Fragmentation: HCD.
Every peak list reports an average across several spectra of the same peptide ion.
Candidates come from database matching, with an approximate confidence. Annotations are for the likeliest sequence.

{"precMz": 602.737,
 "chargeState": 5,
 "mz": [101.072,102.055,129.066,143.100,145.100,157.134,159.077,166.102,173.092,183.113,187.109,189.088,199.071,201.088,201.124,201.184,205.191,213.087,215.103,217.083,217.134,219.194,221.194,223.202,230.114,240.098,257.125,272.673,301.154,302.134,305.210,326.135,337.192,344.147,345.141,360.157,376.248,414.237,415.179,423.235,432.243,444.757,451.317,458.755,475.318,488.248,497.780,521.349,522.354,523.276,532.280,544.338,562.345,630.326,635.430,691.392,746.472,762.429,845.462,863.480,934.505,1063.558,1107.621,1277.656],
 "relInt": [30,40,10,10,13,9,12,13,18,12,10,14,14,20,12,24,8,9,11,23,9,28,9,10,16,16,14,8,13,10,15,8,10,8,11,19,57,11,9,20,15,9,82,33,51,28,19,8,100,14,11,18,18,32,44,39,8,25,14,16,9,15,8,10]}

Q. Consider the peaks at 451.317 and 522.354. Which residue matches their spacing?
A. The step is 71.037; alanine (A) has residue mass 71.037 and matches it.

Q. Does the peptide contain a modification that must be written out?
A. Yes, specifically an iTRAQ 8-plex tag on the N-terminus and an iTRAQ 8-plex tag on K24.

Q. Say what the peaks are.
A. y1 (451.317), y2 (522.354), y3 (635.430), y7 (1107.621), b1 (376.248), b2 (475.318), b3 (562.345), b4 (691.392), b5 (762.429), b6 (863.480), b7 (934.505), b8 (1063.558), b10 (1277.656), y4-NH3 (746.472), b3-H2O (544.338), b6-H2O (845.462), internal-AT-CO (145.100), internal-SA (159.077), internal-AT (173.092), internal-IS-H2O (183.113), internal-VS (187.109), internal-SE-CO (189.088), internal-SE-H2O (199.071), internal-EA (201.088), internal-IS (201.124), internal-VD (215.103), internal-SE (217.083), internal-SAA (230.114), internal-QQ (257.125), internal-SAAA (301.154), internal-EAT (302.134), internal-EVD-H2O (326.135), internal-EVD (344.147), internal-SEQ (345.141), internal-AEVD (415.179), Imm-Q (101.072), Imm-E (102.055), cleaved tag (305.210)

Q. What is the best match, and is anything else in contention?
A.
- (+304.21)-AVSEATAEVDVISAAALSEQQLAK(+304.21) | 0.99

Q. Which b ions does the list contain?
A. b1, b2, b3, b4, b5, b6, b7, b8 and b10.

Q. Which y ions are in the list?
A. y1, y2, y3 and y7.